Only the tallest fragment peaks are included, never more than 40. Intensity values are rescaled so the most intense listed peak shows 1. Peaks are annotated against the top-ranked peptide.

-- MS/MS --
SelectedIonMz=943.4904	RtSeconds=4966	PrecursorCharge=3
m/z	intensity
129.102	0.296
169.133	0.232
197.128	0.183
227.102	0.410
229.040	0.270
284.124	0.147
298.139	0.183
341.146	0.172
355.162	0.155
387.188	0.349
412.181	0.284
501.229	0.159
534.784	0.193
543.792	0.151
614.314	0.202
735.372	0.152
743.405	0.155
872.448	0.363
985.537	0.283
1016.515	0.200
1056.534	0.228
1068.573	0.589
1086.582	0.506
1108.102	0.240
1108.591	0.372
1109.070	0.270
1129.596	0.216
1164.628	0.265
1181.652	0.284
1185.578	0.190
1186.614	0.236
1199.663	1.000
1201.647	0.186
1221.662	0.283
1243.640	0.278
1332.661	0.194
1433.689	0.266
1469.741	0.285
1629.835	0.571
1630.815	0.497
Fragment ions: 169.13 internal PV-28, 197.13 internal PV, 227.10 internal PE, 284.12 internal GPE, 298.14 internal PEA, 341.15 internal GGPE, 355.16 internal GPEA, 387.19 y4, 501.23 y6, 534.78 b10-18^2, 543.79 b10^2, 614.31 y7, 743.41 b7, 872.45 b8, 985.54 b9, 1056.53 y11, 1068.57 b10-18, 1086.58 b10, 1108.10 b20^2, 1164.63 b21^2, 1181.65 b11-18, 1185.58 y12, 1199.66 b11, 1221.66 b23^2, 1332.66 y13, 1433.69 y14, 1629.84 y16
Assignment: KLATQSNEITIPVTFESRAQLGGPEAA (prob. 90%)
PTMs: none
Protein: Heat shock protein beta-1 (HSPB1, P04792)
Residues: 171-197
Measured neutral mass: 2827.449 Da
Residues whose order the peaks leave open: K1-N7, P12-V13, S17-Q20, P24-A27

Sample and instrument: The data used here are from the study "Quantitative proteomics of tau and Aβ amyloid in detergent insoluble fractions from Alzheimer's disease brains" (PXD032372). The sample originates from Homo sapiens. The proteins had been digested by Lys-N. Instrument = Orbitrap Eclipse; fragmentation = HCD.